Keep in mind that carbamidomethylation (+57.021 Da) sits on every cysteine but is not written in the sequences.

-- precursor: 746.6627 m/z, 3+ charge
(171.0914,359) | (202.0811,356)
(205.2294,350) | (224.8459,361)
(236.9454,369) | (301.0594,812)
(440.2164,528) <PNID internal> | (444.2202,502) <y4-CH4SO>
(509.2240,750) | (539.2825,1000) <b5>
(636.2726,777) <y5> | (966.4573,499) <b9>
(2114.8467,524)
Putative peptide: VPNIDPESNYSNSNAQGM[Oxidation]ER (uncertain)

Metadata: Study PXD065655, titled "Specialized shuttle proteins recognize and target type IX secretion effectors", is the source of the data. The analysed material came from Flavobacterium johnsoniae. Protein digestion was performed with trypsin. Spectra were acquired on Q Exactive Plus. Charge deconvolution was applied to those fragments whose charge was readable.